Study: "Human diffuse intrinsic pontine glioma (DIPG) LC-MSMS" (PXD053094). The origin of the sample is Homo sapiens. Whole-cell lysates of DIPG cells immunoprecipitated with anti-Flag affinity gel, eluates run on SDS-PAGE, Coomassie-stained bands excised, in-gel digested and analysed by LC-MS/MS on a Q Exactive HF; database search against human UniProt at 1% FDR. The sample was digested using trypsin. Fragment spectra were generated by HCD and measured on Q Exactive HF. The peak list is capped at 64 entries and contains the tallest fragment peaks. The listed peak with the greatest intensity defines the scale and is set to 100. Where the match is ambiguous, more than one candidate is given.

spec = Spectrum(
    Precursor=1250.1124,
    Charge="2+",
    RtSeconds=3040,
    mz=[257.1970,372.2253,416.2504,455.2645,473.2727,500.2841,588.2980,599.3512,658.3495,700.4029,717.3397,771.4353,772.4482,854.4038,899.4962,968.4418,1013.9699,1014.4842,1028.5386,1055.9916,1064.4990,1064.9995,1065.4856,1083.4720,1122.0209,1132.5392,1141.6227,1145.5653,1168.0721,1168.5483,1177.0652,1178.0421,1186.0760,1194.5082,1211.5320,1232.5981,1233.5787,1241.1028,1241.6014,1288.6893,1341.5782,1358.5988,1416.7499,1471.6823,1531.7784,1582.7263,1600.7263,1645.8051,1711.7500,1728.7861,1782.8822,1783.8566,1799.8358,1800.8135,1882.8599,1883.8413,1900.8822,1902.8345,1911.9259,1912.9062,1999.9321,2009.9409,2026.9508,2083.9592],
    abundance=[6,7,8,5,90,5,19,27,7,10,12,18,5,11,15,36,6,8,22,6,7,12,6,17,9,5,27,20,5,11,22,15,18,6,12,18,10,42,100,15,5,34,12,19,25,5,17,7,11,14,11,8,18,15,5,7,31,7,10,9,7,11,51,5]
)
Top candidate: KKDQVTAQEIFQDNHEDGPTAK
P(correct): 99%
Modifications: none; Chemical formula: C106H167N31O39; Precursor error: +2.6 ppm; Explained intensity: 87%; Bond coverage: 19 of 21; From protein: X-ray repair cross-complementing protein 5 (XRCC5, P13010); Location: 544-565; Neutral mass: 2498.210 Da
Fragment annotation: b(2) at 257.1970 | b(3) at 372.2253 | y(4) at 416.2504 | y(5)-H2O at 455.2645 | y(5) at 473.2727 | b(4) at 500.2841 | y(6) at 588.2980 | b(5) at 599.3512 | b(6) at 700.4029 | y(7) at 717.3397 | b(7) at 771.4353 | y(8) at 854.4038 | b(8) at 899.4962 | y(9) at 968.4418 | b(17)^2 at 1013.9699 | b(9) at 1028.5386 | y(19)-NH3^2 at 1055.9916 | y(19)^2 at 1064.4990 | y(19)^2 iso1 at 1064.9995 | y(10) at 1083.4720 | y(20)^2 at 1122.0209 | b(20)-H2O^2 at 1132.5392 | b(10) at 1141.6227 | b(21)-NH3^2 at 1168.5483 | b(21)^2 at 1177.0652 | y(21)^2 at 1186.0760 | y(11)-NH3 at 1194.5082 | y(11) at 1211.5320 | p-H2O^2 at 1241.1028 | p-NH3^2 at 1241.6014 | b(11) at 1288.6893 | y(12)-NH3 at 1341.5782 | y(12) at 1358.5988 | b(12) at 1416.7499 | y(13) at 1471.6823 | b(13) at 1531.7784 | y(14)-H2O at 1582.7263 | y(14) at 1600.7263 | b(14) at 1645.8051 | y(15)-NH3 at 1711.7500 | y(15) at 1728.7861 | b(15) at 1782.8822 | y(16) at 1799.8358 | y(17)-H2O at 1882.8599 | y(17)-NH3 at 1883.8413 | y(17) at 1900.8822 | b(16) at 1911.9259 | y(18) at 1999.9321 | b(17)-NH3 at 2009.9409 | b(17) at 2026.9508 | b(18) at 2083.9592